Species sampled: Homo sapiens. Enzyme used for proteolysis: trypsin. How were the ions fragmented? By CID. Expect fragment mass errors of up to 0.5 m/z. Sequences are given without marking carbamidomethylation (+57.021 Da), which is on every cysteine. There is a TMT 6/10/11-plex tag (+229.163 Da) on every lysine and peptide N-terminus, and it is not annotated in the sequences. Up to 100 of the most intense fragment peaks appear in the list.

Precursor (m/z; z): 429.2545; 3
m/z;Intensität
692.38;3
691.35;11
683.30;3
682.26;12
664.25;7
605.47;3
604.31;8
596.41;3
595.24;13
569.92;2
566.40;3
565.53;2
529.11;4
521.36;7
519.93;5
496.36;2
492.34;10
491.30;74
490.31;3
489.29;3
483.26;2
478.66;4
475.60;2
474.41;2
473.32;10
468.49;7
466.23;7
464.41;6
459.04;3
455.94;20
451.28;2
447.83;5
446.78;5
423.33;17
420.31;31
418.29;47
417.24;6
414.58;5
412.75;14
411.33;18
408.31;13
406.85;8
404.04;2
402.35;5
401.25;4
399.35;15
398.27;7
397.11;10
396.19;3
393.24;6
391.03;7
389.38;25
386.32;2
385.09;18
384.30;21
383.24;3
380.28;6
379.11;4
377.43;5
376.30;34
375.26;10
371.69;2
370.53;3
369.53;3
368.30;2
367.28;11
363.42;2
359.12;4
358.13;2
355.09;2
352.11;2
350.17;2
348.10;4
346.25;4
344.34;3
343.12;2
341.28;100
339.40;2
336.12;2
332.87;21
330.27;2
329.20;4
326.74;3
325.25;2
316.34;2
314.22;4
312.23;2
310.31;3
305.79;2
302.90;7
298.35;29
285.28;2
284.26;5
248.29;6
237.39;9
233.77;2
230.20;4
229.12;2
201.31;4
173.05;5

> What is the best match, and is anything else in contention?
HVESIDK
Confidence in the match: fairly confident

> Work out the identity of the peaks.
b(3)++ = 298.35 | b(4)-H2O++ = 332.87 | b(1)+ = 367.28 | b(1)+ isotope = 368.30 | y(1)+ = 376.30 | y(1)+ isotope = 377.43 | b(5)-H2O++ = 389.38 | precursor-H2O+++ = 423.33 | b(6)++ = 455.94 | b(2)+ = 466.23 | y(2)-H2O+ = 473.32 | y(2)-H2O+ isotope = 474.41 | y(2)+ = 491.30 | y(2)+ isotope = 492.34 | b(3)+ = 595.24 | b(3)+ isotope = 596.41 | y(3)+ = 604.31 | y(3)+ isotope = 605.47 | b(4)+ = 682.26 | b(4)+ isotope = 683.30 | y(4)+ = 691.35 | y(4)+ isotope = 692.38

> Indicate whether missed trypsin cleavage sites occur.
No, none.

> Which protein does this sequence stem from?
Leucine-rich repeat-containing protein 1 (LRRC1, Q9BTT6), residues 13 to 19.

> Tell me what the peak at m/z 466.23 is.
The identity of the m/z 466.23 peak is b(2)+: the first 2 residues (HV), charge 1+.